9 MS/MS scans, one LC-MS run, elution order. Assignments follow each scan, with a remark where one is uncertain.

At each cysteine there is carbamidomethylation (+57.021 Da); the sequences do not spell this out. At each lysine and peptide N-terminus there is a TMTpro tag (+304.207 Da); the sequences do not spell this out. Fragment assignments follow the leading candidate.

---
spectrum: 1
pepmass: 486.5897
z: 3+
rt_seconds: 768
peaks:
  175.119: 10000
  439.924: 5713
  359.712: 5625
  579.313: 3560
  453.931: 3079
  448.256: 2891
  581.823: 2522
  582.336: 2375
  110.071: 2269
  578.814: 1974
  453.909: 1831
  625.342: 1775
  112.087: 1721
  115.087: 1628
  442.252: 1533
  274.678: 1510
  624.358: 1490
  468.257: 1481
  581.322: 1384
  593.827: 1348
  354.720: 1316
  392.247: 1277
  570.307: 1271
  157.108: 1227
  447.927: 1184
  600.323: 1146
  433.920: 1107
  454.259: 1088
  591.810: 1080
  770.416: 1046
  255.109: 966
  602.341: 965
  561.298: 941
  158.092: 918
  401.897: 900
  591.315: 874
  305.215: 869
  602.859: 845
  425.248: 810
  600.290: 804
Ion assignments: 112.087 -> immonium R-NH3, 157.108 -> y1-H2O+, 158.092 -> y1-NH3+, 175.119 -> y1+, 274.678 -> b2++, 305.215 -> cleaved tag, 359.712 -> b4-H3PO4++, 392.247 -> b1+, 453.931 -> precursor-H3PO4+++, 468.257 -> internal-PVRD, 624.358 -> y5-H2O+, 625.342 -> y5-NH3+
Ranking: {"SRST[Phospho]PVRDR": 0.80, "SRS[Phospho]TPVRDR": 0.20}
Same sequence; the site is what is uncertain.
From protein: Apoptotic chromatin condensation inducer in the nucleus (ACIN1, Q9UKV3) | Location: 1329-1337 | Taxon: Homo sapiens

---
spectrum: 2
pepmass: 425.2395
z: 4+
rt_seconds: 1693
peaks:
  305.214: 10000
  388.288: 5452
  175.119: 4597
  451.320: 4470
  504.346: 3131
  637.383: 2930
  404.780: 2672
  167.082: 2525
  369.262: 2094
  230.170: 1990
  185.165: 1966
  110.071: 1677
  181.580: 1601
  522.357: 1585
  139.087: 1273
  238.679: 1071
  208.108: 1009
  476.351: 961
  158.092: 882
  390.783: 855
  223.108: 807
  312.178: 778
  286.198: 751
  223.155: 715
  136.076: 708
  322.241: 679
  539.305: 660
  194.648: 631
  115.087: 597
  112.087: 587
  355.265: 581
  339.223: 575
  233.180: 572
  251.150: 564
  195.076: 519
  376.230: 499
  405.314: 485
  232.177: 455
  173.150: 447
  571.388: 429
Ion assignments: 110.071 -> immonium H, 112.087 -> immonium R-NH3, 158.092 -> y1-NH3+, 175.119 -> y1+, 305.214 -> cleaved tag, 312.178 -> y2+, 369.262 -> b1++, 404.780 -> b2++, 539.305 -> y4+
Ranking: {"KASS[Phospho]PNLHR": 0.60, "KAS[Phospho]SPNLHR": 0.35}
Same sequence; the site is what is uncertain.
From protein: Serine/threonine-protein kinase Nek3 (NEK3, P51956) | Location: 352-360 | Taxon: Homo sapiens

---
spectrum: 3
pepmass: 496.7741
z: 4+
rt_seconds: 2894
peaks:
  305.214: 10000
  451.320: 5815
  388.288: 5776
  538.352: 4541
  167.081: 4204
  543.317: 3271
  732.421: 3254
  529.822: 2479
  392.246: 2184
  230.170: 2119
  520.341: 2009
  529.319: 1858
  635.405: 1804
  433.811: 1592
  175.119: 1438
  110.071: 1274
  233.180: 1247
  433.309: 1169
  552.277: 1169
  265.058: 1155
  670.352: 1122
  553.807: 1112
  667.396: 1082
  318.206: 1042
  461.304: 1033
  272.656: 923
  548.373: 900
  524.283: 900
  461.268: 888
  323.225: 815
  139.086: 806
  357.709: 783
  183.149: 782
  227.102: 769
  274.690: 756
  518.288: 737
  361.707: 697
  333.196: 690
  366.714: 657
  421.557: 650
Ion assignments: 305.214 -> cleaved tag, 318.206 -> y3++, 392.246 -> b1+, 433.309 -> y1-H2O+, 451.320 -> y1+, 520.341 -> y2-H2O+, 524.283 -> a2+, 538.352 -> y2+, 543.317 -> b4++, 552.277 -> b2+, 635.405 -> y3+
Ranking: {"SCTKPS[Phospho]PSK": 0.98}
Precursor mass error: -0.5 ppm | From protein: Anillin (ANLN, Q9NQW6) | Location: 60-68 | Taxon: Homo sapiens | Order not fixed by the main ion series: T3-K4, P5-S6

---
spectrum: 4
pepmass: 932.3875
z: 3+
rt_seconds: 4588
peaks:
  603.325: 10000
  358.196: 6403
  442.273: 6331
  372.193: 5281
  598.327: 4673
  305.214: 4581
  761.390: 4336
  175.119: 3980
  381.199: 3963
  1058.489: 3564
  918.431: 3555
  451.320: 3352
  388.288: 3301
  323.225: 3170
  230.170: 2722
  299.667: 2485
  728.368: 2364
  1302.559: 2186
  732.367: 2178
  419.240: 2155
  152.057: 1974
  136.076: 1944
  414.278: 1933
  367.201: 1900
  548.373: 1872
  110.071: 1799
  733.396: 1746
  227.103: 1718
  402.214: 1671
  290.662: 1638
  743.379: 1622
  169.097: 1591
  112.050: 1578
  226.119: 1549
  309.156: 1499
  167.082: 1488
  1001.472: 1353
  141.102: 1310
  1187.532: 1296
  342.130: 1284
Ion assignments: 110.071 -> immonium H, 136.076 -> immonium Y, 141.102 -> internal-PA-CO, 169.097 -> internal-PA, 175.119 -> y1+, 226.119 -> internal-PAG, 227.103 -> internal-EP, 299.667 -> b3-H3PO4++, 305.214 -> cleaved tag, 381.199 -> b4-H3PO4++, 402.214 -> y3-NH3+, 414.278 -> a1+, 419.240 -> y3+, 442.273 -> b1+, 598.327 -> b3-H3PO4+, 603.325 -> y5+, 732.367 -> y6+, 761.390 -> b4-H3PO4+, 918.431 -> y8+, 1001.472 -> y9-CH4SO+, 1058.489 -> y10-CH4SO+, 1187.532 -> y11-CH4SO+, 1302.559 -> y12-CH4SO+
Ranking: {"HSS[Phospho]YPAGTEDDEGM[Oxidation]GEEPSPFR": 0.65, "HS[Phospho]SYPAGTEDDEGM[Oxidation]GEEPSPFR": 0.20}
Same sequence; the site is what is uncertain.
From protein: Bcl2-associated agonist of cell death (BAD, Q92934) | Location: 73-94 | Taxon: Homo sapiens

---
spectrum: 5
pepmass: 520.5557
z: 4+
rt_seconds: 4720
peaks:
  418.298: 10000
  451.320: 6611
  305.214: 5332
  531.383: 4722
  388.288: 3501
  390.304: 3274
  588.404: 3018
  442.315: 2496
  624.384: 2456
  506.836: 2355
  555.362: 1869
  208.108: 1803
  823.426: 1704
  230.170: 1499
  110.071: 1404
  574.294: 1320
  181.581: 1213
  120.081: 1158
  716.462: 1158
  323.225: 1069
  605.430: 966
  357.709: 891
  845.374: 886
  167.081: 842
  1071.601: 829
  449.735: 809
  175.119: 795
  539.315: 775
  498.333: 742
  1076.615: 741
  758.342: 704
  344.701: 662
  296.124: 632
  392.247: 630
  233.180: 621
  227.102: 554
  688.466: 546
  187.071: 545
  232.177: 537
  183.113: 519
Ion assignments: 227.102 -> internal-PE, 305.214 -> cleaved tag, 390.304 -> a1+, 418.298 -> b1+, 442.315 -> y2++, 451.320 -> y1+, 506.836 -> y3++, 531.383 -> b2+, 555.362 -> y4++, 588.404 -> b3+, 688.466 -> a4+, 716.462 -> b4+
Ranking: {"ILGQSS[Phospho]PEKK": 0.80, "ILGQS[Phospho]SPEKK": 0.20}
Same sequence; the site is what is uncertain.
From protein: AT-rich interactive domain-containing protein 4A (ARID4A, P29374) | Location: 859-868 | Taxon: Homo sapiens

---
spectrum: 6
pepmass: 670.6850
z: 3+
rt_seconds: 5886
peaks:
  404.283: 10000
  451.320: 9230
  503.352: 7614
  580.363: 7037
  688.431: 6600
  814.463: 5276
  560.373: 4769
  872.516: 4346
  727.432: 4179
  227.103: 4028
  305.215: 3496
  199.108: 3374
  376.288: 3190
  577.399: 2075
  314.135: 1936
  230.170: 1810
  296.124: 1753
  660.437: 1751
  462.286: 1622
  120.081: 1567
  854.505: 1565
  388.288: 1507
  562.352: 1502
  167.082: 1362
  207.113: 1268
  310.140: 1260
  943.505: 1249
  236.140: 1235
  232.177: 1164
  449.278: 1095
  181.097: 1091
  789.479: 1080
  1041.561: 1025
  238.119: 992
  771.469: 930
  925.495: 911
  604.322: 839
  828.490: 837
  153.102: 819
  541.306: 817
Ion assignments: 120.081 -> immonium F, 199.108 -> internal-PE-CO, 227.103 -> internal-PE, 296.124 -> internal-PES-H2O, 305.215 -> cleaved tag, 314.135 -> internal-PES, 376.288 -> a1+, 404.283 -> b1+, 451.320 -> y1+, 503.352 -> b2+, 560.373 -> b3+, 562.352 -> y2-H2O+, 580.363 -> y2+, 660.437 -> a4+, 688.431 -> b4+, 727.432 -> y3+, 771.469 -> b5-H2O+, 789.479 -> b5+, 814.463 -> y4+, 872.516 -> b6-H3PO4+, 925.495 -> y5-H2O+, 943.505 -> y5+
Ranking: {"VVGQTT[Phospho]PESFEK": 0.95}
Precursor mass error: -1.8 ppm | From protein: A-kinase anchor protein 12 (AKAP12, Q02952) | Location: 1111-1122 | Taxon: Homo sapiens | Order not fixed by the main ion series: T6-P7

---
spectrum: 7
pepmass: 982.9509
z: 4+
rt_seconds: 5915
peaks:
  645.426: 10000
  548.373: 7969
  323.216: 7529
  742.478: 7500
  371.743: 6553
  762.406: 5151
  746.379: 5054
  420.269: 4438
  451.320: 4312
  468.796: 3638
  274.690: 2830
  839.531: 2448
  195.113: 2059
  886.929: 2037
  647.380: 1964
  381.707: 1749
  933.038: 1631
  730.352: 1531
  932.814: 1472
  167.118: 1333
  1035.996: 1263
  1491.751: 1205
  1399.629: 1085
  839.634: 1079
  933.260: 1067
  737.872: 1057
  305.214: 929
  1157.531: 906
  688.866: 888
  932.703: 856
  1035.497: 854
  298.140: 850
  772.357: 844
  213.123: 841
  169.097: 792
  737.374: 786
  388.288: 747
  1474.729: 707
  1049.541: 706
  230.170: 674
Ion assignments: 167.118 -> internal-PP-CO, 169.097 -> internal-PA, 195.113 -> internal-PP, 274.690 -> y2++, 298.140 -> internal-PAE, 305.214 -> cleaved tag, 323.216 -> y3++, 371.743 -> y4++, 381.707 -> b4++, 420.269 -> y5++, 451.320 -> y1+, 468.796 -> y6++, 548.373 -> y2+, 645.426 -> y3+, 647.380 -> b3+, 688.866 -> b9++, 737.374 -> b10-H2O++, 737.872 -> b10-NH3++, 742.478 -> y4+, 746.379 -> b10++, 762.406 -> b4+, 839.531 -> y5+, 886.929 -> b13-H3PO4++, 1474.729 -> b10-NH3+, 1491.751 -> b10+
Ranking: {"RADDFPVRDDPS[Phospho]DVT[Phospho]DEDEGPAEPPPPPK": 0.90}
Precursor mass error: +0.2 ppm | From protein: Rab-like protein 6 (RABL6, Q3YEC7) | Location: 585-613 | Taxon: Homo sapiens | Order not fixed by the main ion series: R1-D3, F5-D9, P11-E23

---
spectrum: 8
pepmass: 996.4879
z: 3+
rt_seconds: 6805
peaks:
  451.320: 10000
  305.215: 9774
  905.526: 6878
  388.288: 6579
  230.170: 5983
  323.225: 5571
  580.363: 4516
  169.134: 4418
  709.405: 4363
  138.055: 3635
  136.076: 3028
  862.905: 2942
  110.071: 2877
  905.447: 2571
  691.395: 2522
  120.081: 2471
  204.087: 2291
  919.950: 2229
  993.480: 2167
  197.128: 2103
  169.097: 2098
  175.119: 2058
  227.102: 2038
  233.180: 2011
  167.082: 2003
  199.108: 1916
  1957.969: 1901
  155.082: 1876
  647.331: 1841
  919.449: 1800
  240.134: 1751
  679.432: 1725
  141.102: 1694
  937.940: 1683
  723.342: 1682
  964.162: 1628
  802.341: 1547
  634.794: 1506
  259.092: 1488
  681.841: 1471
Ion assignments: 120.081 -> immonium F, 305.215 -> cleaved tag, 451.320 -> y1+, 580.363 -> y2+, 647.331 -> b9++, 681.841 -> b10-H3PO4++, 691.395 -> y3-H2O+, 709.405 -> y3+, 723.342 -> b4+, 862.905 -> b13-H3PO4++, 905.447 -> b6-H2O+, 905.526 -> y5+, 919.449 -> b14-H3PO4++, 919.950 -> b14-H3PO4++ 13C
Ranking: {"GSCNLSRVDS[Phospho]TTCLFPVEEK": 0.75, "GSCNLS[Phospho]RVDSTTCLFPVEEK": 0.05, "none of these": 0.20}
Same sequence; the site is what is uncertain.
From protein: Glutamine--fructose-6-phosphate aminotransferase [isomerizing] 1 (GFPT1, Q06210) | Location: 252-271 | Taxon: Homo sapiens

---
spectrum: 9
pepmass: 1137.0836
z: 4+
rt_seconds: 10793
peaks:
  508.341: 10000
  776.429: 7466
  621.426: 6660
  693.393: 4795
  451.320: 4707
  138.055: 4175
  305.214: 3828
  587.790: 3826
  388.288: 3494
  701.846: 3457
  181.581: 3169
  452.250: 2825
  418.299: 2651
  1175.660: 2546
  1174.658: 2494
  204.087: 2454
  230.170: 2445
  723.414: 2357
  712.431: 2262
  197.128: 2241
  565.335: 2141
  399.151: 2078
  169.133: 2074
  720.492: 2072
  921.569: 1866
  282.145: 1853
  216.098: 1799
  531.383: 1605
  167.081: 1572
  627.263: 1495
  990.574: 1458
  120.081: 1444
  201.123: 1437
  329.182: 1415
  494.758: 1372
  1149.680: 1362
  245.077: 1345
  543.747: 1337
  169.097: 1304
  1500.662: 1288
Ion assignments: 201.123 -> internal-VT, 216.098 -> internal-TN, 245.077 -> internal-DE, 305.214 -> cleaved tag, 329.182 -> internal-TNI, 399.151 -> internal-PDAD, 451.320 -> y1+, 452.250 -> b1+, 508.341 -> y2+, 565.335 -> b2+, 621.426 -> y3+, 627.263 -> internal-PDADLD, 693.393 -> b3+, 720.492 -> y4+, 776.429 -> b4-H3PO4+, 921.569 -> y6+, 1149.680 -> y8+, 1500.662 -> b10+
Ranking: {"M[Oxidation]IQT[Phospho]PDADLDVTNIIQADEPTTLTTNALDLNSVLGK": 0.90}
Precursor mass error: -1.2 ppm | From protein: Aminoacyl tRNA synthase complex-interacting multifunctional protein 2 (AIMP2, Q13155) | Location: 79-114 | Taxon: Homo sapiens | Order not fixed by the main ion series: T4-D10, V11-L28, D29-L30, N31-S32

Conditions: Sample source (organism): Homo sapiens. Organoids were sonicated and digested with trypsin on S-Traps, then labelled in five TMTpro 16-plexes with a pooled reference channel. Peptides were split for high-pH reverse-phase fractionation (8 fractions) and Fe-NTA phosphopeptide enrichment (5 fractions), then analysed on an Orbitrap Fusion Lumos. Experimental condition: material: cortical organoids. Digestion protease: trypsin. Recorded with HCD fragmentation (instrument: Orbitrap Fusion Lumos).